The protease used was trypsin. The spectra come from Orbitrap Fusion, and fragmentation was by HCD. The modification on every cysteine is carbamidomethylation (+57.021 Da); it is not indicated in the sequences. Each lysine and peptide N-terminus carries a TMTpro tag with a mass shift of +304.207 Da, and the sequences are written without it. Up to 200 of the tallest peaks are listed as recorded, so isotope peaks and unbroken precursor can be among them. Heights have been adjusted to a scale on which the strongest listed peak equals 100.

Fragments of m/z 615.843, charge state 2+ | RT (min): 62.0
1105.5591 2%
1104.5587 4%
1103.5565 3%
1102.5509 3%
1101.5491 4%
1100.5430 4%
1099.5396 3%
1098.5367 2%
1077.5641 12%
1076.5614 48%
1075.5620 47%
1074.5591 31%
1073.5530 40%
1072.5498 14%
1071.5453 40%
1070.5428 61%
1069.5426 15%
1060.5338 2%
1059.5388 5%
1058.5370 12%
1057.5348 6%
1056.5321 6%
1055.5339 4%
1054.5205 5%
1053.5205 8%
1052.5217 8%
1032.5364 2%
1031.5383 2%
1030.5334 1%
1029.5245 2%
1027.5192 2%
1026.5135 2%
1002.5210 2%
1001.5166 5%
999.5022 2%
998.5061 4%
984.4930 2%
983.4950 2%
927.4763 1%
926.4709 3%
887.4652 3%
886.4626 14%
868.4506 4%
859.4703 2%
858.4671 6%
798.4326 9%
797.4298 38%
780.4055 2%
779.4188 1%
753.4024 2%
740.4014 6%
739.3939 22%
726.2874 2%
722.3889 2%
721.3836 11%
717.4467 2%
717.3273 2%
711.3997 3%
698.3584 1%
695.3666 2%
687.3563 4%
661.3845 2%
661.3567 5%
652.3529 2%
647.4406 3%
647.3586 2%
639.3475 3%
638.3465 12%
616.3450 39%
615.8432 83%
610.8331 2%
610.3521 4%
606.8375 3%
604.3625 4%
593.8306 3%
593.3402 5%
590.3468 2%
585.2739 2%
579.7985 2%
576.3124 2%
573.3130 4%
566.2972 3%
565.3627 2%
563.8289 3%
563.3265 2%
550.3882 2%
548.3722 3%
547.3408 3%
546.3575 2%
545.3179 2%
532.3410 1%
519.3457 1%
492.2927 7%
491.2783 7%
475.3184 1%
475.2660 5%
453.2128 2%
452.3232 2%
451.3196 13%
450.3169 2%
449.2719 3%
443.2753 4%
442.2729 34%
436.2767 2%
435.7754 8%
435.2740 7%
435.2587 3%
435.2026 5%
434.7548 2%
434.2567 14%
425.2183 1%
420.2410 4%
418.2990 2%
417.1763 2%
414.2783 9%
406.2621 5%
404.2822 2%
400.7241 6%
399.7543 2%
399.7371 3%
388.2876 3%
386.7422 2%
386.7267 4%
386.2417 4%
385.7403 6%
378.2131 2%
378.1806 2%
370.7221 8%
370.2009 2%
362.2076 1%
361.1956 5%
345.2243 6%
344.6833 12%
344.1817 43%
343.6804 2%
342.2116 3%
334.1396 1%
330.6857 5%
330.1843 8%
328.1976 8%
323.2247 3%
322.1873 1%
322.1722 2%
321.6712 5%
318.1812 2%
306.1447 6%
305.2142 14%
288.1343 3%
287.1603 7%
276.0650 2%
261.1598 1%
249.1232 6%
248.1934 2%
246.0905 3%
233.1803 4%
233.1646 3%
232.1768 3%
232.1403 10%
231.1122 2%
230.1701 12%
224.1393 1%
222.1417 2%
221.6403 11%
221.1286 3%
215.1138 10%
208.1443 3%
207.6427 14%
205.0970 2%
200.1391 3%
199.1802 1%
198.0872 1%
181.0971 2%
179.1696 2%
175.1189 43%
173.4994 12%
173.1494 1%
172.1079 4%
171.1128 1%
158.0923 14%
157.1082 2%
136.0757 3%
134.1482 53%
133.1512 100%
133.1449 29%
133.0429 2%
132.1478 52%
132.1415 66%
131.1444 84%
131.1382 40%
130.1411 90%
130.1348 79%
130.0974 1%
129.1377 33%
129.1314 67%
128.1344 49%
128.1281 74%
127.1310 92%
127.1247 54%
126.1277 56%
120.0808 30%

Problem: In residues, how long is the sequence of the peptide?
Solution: A total of 8 residues.

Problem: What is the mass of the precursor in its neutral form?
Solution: The expression (m/z − 1.00728) × 2 evaluates to 1229.671 Da.

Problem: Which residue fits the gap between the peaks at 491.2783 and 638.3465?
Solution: They sit 147.0682 apart, and that matches phenylalanine (F) (residue mass 147.0684).

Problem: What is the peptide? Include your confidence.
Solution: EGFTFLGR 99%

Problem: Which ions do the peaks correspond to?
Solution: immonium F (120.08) | reporter (126.13) | reporter (127.12) | reporter (127.13) | reporter (128.13) | reporter (128.13) | reporter (129.13) | reporter (129.14) | reporter (130.13) | reporter (130.14) | reporter (131.14) | reporter (131.14) | reporter (132.14) | reporter (132.15) | reporter (133.14) | reporter (133.15) | reporter (134.15) | y1-H2O (157.11) | y1-NH3 (158.09) | y1 (175.12) | y2-NH3 (215.11) | y2 (232.14) | GFT-H2O internal (288.13) | intact tag (305.21) | GFT internal (306.14) | FLG internal (318.18) | y3-NH3 (328.20) | y3 (345.22) | TFL internal (362.21) | a1 (406.26) | b1 (434.26) | b1 isotope (435.26) | GFTF internal (453.21) | y4-NH3 (475.27) | b2 (491.28) | y4 (492.29) | y5-NH3 (576.31) | y5 (593.34) | precursor-H2O++ (606.84) | a3 (610.35) | precursor++ (615.84) | precursor++ isotope (616.35) | b3 (638.35) | b3 isotope (639.35) | a4 (711.40) | b4-H2O (721.38) | b4-H2O isotope (722.39) | b4 (739.39) | b4 isotope (740.40) | y7-H2O (779.42) | y7-NH3 (780.41) | y7 (797.43) | y7 isotope (798.43) | a5 (858.47) | a5 isotope (859.47) | b5-H2O (868.45) | b5 (886.46) | b5 isotope (887.47)